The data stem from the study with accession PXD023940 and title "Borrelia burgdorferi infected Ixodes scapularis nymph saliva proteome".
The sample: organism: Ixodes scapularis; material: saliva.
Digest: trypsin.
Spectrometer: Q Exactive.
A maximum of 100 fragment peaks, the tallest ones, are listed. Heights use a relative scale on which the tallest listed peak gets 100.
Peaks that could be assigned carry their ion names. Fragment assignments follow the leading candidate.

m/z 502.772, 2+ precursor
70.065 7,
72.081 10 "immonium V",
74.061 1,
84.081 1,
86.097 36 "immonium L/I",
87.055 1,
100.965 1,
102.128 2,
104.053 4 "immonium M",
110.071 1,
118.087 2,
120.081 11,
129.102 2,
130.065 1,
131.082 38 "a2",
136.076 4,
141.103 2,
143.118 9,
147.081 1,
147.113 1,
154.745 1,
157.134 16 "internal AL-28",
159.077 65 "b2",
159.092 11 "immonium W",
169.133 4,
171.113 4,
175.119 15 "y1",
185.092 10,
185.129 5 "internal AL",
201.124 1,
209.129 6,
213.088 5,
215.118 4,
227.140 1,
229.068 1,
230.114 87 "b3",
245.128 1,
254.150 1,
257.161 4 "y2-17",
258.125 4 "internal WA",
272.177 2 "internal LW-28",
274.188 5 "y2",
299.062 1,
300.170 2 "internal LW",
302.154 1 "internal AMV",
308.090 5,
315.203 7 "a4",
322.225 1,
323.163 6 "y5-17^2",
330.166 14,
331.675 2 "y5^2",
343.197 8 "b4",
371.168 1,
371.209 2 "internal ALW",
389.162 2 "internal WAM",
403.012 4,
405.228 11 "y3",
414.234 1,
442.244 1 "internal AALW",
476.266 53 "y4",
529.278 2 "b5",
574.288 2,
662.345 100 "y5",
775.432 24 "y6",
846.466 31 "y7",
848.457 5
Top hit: SAALWAMVR - 99%
Formula: C45H73N13O11S
Monoisotopic mass: 1003.5273 Da
Share of listed intensity explained: 82%
Bonds covered: 7 of 8
Neutral mass: 1003.529 Da